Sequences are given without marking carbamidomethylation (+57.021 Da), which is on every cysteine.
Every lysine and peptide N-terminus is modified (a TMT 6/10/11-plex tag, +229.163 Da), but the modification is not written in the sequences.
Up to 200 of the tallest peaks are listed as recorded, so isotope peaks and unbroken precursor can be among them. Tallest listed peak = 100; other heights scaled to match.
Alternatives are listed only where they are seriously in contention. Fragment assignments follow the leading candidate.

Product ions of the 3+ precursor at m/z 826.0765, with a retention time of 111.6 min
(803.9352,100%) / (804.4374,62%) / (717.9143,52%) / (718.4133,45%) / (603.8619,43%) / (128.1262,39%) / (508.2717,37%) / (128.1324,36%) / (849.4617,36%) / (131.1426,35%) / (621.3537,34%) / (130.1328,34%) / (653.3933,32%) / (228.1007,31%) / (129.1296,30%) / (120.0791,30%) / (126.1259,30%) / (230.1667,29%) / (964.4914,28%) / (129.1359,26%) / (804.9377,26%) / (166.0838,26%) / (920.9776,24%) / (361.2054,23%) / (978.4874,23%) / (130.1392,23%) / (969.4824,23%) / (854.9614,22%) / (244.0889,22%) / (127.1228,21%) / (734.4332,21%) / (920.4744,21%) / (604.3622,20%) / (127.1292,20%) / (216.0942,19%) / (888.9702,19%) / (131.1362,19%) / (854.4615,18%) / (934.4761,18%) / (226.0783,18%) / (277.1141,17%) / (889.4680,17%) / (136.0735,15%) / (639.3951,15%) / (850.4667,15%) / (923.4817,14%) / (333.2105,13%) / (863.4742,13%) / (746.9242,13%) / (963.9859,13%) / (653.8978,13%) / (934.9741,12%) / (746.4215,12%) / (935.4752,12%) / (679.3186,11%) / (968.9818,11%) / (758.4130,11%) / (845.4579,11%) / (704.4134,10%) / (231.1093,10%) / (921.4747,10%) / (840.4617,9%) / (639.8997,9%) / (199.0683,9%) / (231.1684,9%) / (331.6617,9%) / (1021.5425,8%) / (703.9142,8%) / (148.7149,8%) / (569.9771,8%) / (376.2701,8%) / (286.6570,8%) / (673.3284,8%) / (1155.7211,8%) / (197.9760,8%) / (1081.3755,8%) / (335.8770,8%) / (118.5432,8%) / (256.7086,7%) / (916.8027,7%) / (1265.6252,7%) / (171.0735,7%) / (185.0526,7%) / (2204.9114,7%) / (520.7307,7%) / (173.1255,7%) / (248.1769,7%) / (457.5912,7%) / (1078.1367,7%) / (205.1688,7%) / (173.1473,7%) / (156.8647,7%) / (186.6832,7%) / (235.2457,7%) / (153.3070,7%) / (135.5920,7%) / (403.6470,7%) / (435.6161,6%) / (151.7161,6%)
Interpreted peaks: 166.0838 (y1 +F) | 361.2054 (b1 +M) | 508.2717 (b2 +F) | 621.3537 (b3 +I) | 734.4332 (b4 +L) | 849.4617 (b5 +D) | 603.8619 (b6++ +K) | 653.3933 (b7++ +V) | 717.9143 (b8++ +E) | 746.4215 (b9++ +G) | 803.9352 (b10++ +D) | 854.4615 (b11++ +T) | 934.4761 (b12++ +C) | 277.1141 (y2-H2O) | 845.4579 (b11-H2O++) | 968.9818 (b13-H2O++) | 969.4824 (b13-NH3++) | 333.2105 (a1) | 216.0942 (internal NE-CO) | 226.0783 (internal NE-H2O) | 244.0889 (internal NE) | 120.0791 (immonium F) | 230.1667 (intact tag) | 126.1259 (reporter) | 127.1228 (reporter) | 127.1292 (reporter) | 128.1262 (reporter) | 128.1324 (reporter) | 129.1296 (reporter) | 129.1359 (reporter) | 130.1328 (reporter) | 130.1392 (reporter) | 131.1362 (reporter) | 131.1426 (reporter) | 231.1684 (intact tag isotope) | 604.3622 (b6++ isotope) | 653.8978 (b7++ isotope) | 718.4133 (b8++ isotope) | 746.9242 (b9++ isotope) | 804.4374 (b10++ isotope) | 804.9377 (b10++ 2nd isotope) | 850.4667 (b5 isotope) | 854.9614 (b11++ isotope) | 934.9741 (b12++ isotope) | 935.4752 (b12++ 2nd isotope)
Assignment: MFILDKVEGDTCSLNEF (prob. 99%)
PTMs: only the fixed ones
Elemental formula: C104[13C]8H176N22[15N]2O34S2
Theoretical neutral mass: 2475.2431 Da
Cleavages seen: 13 of 16
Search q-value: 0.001
From protein: Sarcoplasmic/endoplasmic reticulum calcium ATPase 2 (Atp2a2, O55143)
Organism: Mus musculus
Neutral mass: 2475.208 Da
Cleavage: one end was not made by the enzyme
Order not shown by the fragments: S13-E16

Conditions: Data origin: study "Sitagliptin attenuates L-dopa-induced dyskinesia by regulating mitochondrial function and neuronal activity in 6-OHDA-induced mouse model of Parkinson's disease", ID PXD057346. The sample analysed here came from Mus musculus. Recorded for this sample: run type: fraction series; material: striatum; mixed conditions: vehicle + L-dopa and sitagliptin + L-dopa; fraction: fraction 07. Protease: trypsin. MS2 spectra: HCD, acquired on Orbitrap Exploris 240.